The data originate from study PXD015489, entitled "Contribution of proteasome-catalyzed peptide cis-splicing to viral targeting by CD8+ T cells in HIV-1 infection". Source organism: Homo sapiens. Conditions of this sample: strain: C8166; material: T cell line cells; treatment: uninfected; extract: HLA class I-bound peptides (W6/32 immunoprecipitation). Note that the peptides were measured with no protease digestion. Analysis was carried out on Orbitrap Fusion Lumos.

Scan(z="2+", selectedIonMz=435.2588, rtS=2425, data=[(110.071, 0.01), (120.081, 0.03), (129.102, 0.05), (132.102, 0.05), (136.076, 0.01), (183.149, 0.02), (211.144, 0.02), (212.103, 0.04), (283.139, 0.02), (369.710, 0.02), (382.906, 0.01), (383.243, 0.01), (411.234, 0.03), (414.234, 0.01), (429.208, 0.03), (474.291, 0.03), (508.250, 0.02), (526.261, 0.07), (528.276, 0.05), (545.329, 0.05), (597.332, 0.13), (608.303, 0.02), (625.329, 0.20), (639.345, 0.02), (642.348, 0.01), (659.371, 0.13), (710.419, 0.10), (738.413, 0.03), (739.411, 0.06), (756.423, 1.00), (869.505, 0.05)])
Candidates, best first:
#1 IPNAKDVL (confidence 0.99)
PTMs: none
Chemical formula: C39H68N10O12
Explained intensity: 83%
Order taken from the database: K5-D6
Identified fragments: 132.10 (y1) | 183.15 (a2) | 211.14 (b2) | 212.10 (internal PN) | 283.14 (internal PNA) | 369.71 (b7++) | 411.23 (internal PNAK) | 414.23 (internal AKDV) | 429.21 (internal NAKD) | 474.29 (y4) | 526.26 (internal PNAKD) | 545.33 (y5) | 625.33 (internal PNAKDV) | 639.35 (b6) | 642.35 (y6-NH3) | 659.37 (y6) | 710.42 (a7) | 738.41 (b7) | 756.42 (y7) | 869.51 (precursor)